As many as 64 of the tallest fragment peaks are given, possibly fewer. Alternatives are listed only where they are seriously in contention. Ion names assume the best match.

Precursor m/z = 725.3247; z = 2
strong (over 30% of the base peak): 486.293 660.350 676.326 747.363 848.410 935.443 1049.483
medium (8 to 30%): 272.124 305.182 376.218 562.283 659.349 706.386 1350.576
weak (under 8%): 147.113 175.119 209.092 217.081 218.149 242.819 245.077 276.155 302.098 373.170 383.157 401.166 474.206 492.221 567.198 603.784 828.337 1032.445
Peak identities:
- 147.113: y1
- 217.081: DE-CO internal
- 218.149: y2
- 245.077: DE internal
- 272.124: b3
- 302.098: GDE internal
- 305.182: y3
- 373.170: a4
- 376.218: y4
- 383.157: b4-H2O
- 401.166: b4
- 562.283: y6
- 676.326: y7
- 747.363: y8
- 848.410: y9
- 935.443: y10
- 1049.483: y11
- 1350.576: y14
Proposed peptide: VGDENSTANGEASAK, 99%
Modified residues: none; Formula: C56H92N18O27; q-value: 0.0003; Precursor neutral mass: 1448.635 Da; Residues the ladder does not order: G2-D3, G10-E11

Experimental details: The sample was obtained from Arabidopsis thaliana. The peptides come from proteins digested with trypsin.